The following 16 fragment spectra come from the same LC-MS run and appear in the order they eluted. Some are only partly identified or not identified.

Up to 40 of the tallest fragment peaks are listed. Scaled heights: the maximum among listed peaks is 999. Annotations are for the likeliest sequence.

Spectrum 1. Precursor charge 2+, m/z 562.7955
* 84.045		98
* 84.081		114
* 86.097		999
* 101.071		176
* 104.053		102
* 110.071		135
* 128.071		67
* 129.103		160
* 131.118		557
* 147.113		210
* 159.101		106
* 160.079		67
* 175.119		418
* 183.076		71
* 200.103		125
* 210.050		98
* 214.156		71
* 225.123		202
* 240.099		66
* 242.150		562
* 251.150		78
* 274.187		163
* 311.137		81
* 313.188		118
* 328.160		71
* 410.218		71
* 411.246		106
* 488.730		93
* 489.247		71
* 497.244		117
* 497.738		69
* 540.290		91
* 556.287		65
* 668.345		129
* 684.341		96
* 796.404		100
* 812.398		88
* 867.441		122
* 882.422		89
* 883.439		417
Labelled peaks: no ion series assigned
Likeliest peptide: no reliable match

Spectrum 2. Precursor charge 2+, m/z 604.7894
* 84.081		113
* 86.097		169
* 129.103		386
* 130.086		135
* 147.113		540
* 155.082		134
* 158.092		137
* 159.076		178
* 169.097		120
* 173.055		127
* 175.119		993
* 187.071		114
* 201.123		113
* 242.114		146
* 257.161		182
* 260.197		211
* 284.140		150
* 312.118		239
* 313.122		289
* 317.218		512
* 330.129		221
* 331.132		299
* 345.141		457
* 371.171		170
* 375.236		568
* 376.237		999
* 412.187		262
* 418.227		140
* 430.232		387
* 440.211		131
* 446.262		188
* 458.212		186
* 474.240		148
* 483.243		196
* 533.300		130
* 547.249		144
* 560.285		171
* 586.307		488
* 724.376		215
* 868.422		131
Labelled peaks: y(1)-NH3 158.092; b(2) 173.055; y(1) 175.119; y(10)-H2O^2 474.240; y(10)^2 483.243; y(7) 724.376; y(9) 868.422
Likeliest peptide: DGAPGSP(ox)GQPGPR, probability 20%; DGAPGSPGQP(ox)GPR, probability 20%
These differ only in where the modification sits.

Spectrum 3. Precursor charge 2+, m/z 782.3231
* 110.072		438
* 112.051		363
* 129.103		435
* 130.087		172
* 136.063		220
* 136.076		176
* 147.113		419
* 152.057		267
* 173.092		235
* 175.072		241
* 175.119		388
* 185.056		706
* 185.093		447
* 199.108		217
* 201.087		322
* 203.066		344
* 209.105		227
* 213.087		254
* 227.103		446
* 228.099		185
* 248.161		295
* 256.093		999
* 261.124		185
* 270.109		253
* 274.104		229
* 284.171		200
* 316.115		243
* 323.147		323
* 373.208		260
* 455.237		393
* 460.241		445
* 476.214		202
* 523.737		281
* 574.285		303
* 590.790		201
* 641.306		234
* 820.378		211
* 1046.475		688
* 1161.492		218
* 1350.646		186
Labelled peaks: Imm-H 110.072; y(1)-H2O 129.103; y(1)-NH3 130.087; Imm-Y 136.076; y(1) 147.113; AE-CO internal 173.092; a(2) 175.072; b(2)-H2O 185.056; DP-CO internal 185.093; PE-CO internal 199.108; AE internal 201.087; b(2) 203.066; DP internal 213.087; PE internal 227.103; b(3)-H2O 256.093; b(3) 274.104; y(2) 284.171; AED internal 316.115; y(4) 455.237; y(8)^2 523.737; y(6) 820.378; y(8) 1046.475; y(9) 1161.492
Likeliest peptide: DSAEDPEYW(ox)GNHK, probability 55%; DSAEDP(ox)EYWGNHK, probability 5%
These differ only in where the modification sits.

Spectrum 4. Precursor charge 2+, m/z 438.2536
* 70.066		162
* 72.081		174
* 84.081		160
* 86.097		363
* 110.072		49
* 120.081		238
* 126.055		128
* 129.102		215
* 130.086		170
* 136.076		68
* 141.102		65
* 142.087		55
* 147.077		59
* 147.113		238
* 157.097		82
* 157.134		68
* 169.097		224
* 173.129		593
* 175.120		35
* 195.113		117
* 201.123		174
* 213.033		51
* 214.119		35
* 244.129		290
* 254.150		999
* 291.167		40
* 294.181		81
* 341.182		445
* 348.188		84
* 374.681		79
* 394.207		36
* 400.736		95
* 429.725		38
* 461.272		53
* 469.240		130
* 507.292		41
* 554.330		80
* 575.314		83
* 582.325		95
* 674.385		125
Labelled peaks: Imm-P 70.066; Imm-K-NH3 84.081; Imm-L/I 86.097; Imm-F 120.081; y(1)-H2O 129.102; y(1)-NH3 130.086; y(1) 147.113; b(2) 244.129; y(2) 294.181; b(3) 341.182; b(4) 469.240; a(5) 554.330; b(5) 582.325
Likeliest peptide: K(cm)GPQIFK, probability 55%

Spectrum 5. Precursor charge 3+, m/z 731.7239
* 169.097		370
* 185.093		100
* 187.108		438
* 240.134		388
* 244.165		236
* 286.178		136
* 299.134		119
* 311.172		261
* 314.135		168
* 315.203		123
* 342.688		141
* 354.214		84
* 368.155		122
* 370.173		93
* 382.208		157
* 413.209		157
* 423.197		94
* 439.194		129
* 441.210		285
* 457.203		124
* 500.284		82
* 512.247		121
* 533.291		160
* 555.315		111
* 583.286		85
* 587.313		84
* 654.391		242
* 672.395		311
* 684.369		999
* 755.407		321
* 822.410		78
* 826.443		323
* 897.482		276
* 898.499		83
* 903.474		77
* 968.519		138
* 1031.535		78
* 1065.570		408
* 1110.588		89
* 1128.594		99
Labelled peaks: AP internal 169.097; PS internal 185.093; SV internal 187.108; APA internal 240.134; y(2) 244.165; b(2) 286.178; PSGG internal 299.134; APAA internal 311.172; y(3) 315.203; y(8)^2 342.688; PSGGA internal 370.173; PAAAA internal 382.208; PSGGAA internal 441.210; PSGGSA internal 457.203; y(6) 500.284; y(13)^2 533.291; b(5)-H2O 555.315; y(7) 587.313; b(6)-H2O 654.391; b(6) 672.395; y(8) 684.369; y(9) 755.407; y(10) 826.443; y(11) 897.482; y(12) 968.519; y(13) 1065.570; b(12)-H2O 1110.588; b(12) 1128.594
Likeliest peptide: VK(cm)LSSVPSGGSAPAAAAPSGGAAPK, probability 75%

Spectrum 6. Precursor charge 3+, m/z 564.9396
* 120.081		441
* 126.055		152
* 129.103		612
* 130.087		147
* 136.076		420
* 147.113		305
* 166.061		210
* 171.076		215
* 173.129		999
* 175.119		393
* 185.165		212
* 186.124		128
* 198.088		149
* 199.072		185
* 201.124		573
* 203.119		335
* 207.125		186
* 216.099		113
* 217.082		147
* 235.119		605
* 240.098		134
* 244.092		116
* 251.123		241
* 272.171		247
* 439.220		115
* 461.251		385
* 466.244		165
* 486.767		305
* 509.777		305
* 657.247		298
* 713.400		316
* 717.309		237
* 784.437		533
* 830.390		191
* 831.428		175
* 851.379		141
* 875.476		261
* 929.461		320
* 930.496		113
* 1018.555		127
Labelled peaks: no ion series assigned
Likeliest peptide: no confident match

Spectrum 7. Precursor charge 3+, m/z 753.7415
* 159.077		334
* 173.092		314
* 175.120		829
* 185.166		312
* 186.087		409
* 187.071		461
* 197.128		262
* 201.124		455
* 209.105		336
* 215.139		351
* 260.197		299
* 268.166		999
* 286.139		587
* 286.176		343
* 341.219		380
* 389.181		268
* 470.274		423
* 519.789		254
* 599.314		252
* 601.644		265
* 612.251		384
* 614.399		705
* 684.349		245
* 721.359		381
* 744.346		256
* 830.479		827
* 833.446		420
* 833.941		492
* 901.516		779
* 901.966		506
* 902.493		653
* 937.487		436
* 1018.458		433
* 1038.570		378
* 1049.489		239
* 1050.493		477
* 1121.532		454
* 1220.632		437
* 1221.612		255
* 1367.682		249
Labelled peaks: b(2) 173.092; y(1) 175.120; GQ internal 186.087; TL-H2O internal 197.128; AH internal 209.105; TL internal 215.139; b(3)-H2O 268.166; DGL internal 286.139; b(3) 286.176; GLVA internal 341.219; y(10)^2 519.789; y(6) 614.399; y(14)^2 684.349; y(8) 830.479; y(17)^2 833.446; y(17)^2 iso1 833.941; y(9) 901.516; y(18)^2 901.966; y(19)^2 937.487; y(10) 1038.570; b(13) 1220.632; y(14) 1367.682
Likeliest peptide: ATLVAHGQIGSGQHATDGLVAVR isolated at M+1, probability 99%
Theoretical neutral mass: 2257.1927 Da

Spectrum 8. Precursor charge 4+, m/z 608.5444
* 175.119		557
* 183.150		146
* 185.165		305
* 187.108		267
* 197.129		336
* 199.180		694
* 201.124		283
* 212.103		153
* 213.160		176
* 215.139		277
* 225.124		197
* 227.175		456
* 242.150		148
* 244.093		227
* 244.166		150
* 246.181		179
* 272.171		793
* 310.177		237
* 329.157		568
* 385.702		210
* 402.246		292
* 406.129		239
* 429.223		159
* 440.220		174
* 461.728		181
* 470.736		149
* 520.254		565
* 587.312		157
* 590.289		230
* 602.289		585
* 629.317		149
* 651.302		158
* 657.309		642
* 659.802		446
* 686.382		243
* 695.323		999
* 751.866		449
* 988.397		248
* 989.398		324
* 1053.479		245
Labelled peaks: y(1) 175.119; b(2)-NH3 225.124; b(2) 242.150; y(3) 402.246; y(10)^2 602.289; y(11)^2 659.802; y(12)^2 695.323; y(13)^2 751.866
Likeliest peptide: QLSELNDQLADNEDRTADVQR isolated at M+1, probability 90%
Theoretical neutral mass: 2429.1419 Da

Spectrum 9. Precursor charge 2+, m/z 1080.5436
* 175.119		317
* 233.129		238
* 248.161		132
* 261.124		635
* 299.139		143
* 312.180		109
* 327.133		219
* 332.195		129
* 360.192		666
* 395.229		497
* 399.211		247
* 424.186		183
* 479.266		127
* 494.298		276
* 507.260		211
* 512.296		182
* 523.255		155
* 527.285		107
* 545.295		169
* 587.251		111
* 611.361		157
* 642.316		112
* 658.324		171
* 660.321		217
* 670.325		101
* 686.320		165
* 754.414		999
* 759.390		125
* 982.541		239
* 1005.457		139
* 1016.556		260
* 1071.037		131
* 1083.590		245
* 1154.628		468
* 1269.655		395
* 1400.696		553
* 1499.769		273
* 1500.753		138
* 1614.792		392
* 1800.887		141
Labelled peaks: y(1) 175.119; y(2) 312.180; y(3) 399.211; y(4) 512.296; b(5)-H2O 527.285; b(5) 545.295; y(5) 611.361; b(6)-H2O 642.316; b(6) 660.321; b(7) 759.390; y(9) 982.541; b(9) 1005.457; prec-H2O^2 1071.037; y(10) 1083.590; y(11) 1154.628; y(12) 1269.655; y(13) 1400.696; y(14) 1499.769; y(15) 1614.792; y(17) 1800.887
Likeliest peptide: KTESVDVMDATGSNIVLSHR isolated at M+1, probability 99%
Theoretical neutral mass: 2158.0688 Da

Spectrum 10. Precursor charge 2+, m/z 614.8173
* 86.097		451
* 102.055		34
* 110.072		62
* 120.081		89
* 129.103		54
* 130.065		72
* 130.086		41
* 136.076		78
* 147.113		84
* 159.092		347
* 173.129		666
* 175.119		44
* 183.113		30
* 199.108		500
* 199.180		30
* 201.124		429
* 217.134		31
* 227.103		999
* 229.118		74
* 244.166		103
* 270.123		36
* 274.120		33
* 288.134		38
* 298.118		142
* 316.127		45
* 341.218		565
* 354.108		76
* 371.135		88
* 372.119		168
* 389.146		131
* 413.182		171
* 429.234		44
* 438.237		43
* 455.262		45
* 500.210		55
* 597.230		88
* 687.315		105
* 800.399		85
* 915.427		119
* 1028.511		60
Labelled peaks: Imm-L/I 86.097; y(1)-H2O 129.103; y(1)-NH3 130.086; y(1) 147.113; a(2) 173.129; b(2)-H2O 183.113; b(2) 201.124; LD internal 229.118; y(2) 244.166; y(3) 341.218; b(4) 429.234; y(4)-H2O 438.237; y(6) 687.315; y(7) 800.399; y(8) 915.427; y(9) 1028.511
Likeliest peptide: SLLDIC(cam)AN(deam)PPK, probability 35%

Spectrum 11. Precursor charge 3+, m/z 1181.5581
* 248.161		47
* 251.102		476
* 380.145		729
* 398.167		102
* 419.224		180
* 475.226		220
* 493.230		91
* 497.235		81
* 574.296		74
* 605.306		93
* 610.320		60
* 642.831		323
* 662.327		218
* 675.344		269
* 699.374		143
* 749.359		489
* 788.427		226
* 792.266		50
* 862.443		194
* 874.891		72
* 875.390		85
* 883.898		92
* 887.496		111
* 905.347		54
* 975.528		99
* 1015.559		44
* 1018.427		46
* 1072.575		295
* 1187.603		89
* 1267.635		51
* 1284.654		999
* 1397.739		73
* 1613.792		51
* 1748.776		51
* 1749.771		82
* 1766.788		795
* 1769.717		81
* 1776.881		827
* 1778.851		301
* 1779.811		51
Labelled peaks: LMTE internal 475.226; b(11)^2 642.831; b(12)^2 699.374; b(11)-NH3 1267.635; b(11) 1284.654; b(12) 1397.739
Likeliest peptide: FPTERHMVASKLMTEEEYDLYMNTDAPHGK isolated at M+2, probability 60%

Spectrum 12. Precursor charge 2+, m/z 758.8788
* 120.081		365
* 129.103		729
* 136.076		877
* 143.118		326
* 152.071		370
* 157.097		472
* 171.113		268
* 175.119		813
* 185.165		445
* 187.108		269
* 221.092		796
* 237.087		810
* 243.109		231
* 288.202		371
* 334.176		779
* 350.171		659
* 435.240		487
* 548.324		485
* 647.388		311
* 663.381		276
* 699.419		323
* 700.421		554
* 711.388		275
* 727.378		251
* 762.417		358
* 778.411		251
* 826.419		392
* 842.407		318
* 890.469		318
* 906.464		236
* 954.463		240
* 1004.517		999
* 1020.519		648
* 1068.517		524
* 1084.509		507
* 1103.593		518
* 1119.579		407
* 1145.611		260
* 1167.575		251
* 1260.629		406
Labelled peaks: Imm-Y 136.076; y(1) 175.119; b(2) 221.092; y(2) 288.202; b(3) 334.176; y(5) 727.378; y(6) 842.407; y(8) 1084.509
Likeliest peptide: YGIVNQDYIM(diox)LR, probability 85%
Theoretical neutral mass: 1515.7392 Da; Mass error: +2.6 ppm

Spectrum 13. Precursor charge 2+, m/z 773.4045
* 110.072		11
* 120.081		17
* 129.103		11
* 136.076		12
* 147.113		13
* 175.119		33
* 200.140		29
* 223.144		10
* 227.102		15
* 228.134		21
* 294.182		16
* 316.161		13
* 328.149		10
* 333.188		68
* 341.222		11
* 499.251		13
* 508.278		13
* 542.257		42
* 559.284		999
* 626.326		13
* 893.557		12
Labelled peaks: y(1)-H2O 129.103; y(1) 147.113; a(2) 200.140; b(2) 228.134; b(3) 341.222
Likeliest peptide: NLIC(cam)N(deam)GLVLASDGAK, probability 25%

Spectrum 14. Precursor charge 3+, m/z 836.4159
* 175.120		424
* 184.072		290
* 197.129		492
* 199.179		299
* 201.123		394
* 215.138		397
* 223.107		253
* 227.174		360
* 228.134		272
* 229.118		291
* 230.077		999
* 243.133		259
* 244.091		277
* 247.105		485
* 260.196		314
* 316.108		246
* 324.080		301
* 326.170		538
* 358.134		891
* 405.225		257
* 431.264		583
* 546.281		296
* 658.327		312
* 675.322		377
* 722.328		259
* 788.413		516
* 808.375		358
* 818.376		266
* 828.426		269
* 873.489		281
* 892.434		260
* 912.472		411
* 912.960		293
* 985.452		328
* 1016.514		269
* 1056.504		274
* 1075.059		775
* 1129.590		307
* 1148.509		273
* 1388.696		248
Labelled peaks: b(2) 230.077; y(2) 260.196; PVE internal 326.170; b(3) 358.134; y(4) 431.264; y(5) 546.281; y(6) 675.322; y(7) 788.413; y(16)^2 912.472; y(9) 1016.514; y(19)^2 1075.059; y(10) 1129.590; y(12) 1388.696
Likeliest peptide: NDQPVEIGQHMQLEVLEDGNIK isolated at M+1, probability 99%
Theoretical neutral mass: 2505.2170 Da

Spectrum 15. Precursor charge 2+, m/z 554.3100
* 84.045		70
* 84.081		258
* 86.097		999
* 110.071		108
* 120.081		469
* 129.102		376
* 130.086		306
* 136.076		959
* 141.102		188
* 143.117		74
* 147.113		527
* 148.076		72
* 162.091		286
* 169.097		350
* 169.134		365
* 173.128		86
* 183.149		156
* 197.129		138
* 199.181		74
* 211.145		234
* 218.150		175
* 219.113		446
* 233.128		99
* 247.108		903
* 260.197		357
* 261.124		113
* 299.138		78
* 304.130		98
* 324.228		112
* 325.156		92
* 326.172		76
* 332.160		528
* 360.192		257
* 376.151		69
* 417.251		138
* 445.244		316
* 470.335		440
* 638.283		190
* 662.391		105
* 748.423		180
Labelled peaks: Imm-K-NH3 84.081; Imm-L/I 86.097; y(1)-H2O 129.102; y(1)-NH3 130.086; Imm-Y 136.076; y(1) 147.113; a(1) 162.091; PI-CO internal 183.149; PI internal 211.145; a(2) 219.113; b(2) 247.108; y(2) 260.197; PIL internal 324.228; DPI internal 326.172; b(3) 360.192; YDP internal 376.151; y(4) 470.335; b(5) 638.283; y(6) 748.423
Likeliest peptide: (+26)-YGLYDPILK, probability 85%
Theoretical neutral mass: 1106.6012 Da; Mass error: +3.8 ppm

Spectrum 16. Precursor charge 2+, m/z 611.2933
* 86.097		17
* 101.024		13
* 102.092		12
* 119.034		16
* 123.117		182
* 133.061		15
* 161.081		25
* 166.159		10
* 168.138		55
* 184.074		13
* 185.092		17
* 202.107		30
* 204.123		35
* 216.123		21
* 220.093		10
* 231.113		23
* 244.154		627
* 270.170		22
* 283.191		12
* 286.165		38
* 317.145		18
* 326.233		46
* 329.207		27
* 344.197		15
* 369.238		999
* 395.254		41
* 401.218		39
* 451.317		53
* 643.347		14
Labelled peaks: Imm-L/I 86.097; y(1) 133.061; y(2) 220.093; b(2) 231.113; y(3) 317.145; b(3) 344.197; b(4) 401.218; b(6) 643.347
Likeliest peptide: (+26)-FGLGLEFDPSN, probability 40%

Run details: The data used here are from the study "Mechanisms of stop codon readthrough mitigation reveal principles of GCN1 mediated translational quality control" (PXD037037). Species in the dataset: Caenorhabditis elegans and Homo sapiens. Enzymatic digestion was performed using trypsin. Acquisition: HCD on Q Exactive HF.